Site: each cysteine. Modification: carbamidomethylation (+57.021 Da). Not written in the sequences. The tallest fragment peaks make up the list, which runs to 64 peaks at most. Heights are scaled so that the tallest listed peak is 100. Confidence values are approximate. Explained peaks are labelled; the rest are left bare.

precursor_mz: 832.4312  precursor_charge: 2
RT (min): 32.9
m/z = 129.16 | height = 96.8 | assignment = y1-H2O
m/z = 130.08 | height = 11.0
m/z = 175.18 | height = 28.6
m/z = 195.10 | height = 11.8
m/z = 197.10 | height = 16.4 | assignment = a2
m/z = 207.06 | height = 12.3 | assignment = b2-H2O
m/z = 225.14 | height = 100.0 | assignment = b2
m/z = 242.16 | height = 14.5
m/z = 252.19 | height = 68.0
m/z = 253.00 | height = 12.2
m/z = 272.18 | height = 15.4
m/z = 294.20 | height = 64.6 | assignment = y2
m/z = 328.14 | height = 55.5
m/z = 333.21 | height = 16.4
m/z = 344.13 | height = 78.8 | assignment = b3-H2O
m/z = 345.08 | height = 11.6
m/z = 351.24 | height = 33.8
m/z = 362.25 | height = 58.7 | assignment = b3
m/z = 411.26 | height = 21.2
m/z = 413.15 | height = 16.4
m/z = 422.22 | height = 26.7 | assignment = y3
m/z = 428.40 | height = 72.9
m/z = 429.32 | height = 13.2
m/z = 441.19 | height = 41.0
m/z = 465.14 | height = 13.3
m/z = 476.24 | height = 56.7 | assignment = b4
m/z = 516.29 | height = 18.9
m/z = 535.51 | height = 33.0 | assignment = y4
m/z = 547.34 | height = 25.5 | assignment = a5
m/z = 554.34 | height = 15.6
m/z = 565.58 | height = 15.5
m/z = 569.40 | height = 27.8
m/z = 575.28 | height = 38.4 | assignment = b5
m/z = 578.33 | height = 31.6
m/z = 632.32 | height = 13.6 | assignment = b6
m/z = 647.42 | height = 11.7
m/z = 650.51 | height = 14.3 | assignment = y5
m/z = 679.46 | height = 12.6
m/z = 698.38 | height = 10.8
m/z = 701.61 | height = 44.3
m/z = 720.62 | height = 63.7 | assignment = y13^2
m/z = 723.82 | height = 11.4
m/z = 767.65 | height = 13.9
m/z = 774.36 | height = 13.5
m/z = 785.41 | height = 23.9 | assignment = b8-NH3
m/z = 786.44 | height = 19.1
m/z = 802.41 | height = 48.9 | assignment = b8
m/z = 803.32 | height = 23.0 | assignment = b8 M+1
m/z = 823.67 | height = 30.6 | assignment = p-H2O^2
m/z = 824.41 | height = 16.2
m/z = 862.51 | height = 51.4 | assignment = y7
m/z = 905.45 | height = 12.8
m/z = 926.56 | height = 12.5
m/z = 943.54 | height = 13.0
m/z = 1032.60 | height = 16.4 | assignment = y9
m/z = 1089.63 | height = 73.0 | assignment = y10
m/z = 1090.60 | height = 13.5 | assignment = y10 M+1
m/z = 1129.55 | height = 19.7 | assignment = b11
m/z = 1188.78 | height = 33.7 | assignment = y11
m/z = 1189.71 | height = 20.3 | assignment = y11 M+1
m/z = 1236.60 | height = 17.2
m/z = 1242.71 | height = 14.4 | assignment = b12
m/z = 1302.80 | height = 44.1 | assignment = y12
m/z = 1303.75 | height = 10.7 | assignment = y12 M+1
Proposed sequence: SHHNVGGLPDDLKFK - very strong, 99%
Elemental formula: C74H114N22O22 | Monoisotopic mass: 1662.8478 Da | Mass error: +0.0 ppm | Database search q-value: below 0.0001 | Source protein: GMP synthase [glutamine-hydrolyzing] (guaA, A0QSV0) | Protein positions: 351-365 | Order taken from the database: S1-H2, G7-L8, P9-D10, F14-K15

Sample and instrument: Sample: Mycolicibacterium smegmatis. Recorded for this sample: material: whole cells; medium: Middlebrook 7H9; time: mid-exponential phase (OD600 0.8); genotype: wild type. enzyme=trypsin. Instrument used: Orbitrap Fusion. Expect fragment mass errors of up to 0.5 m/z.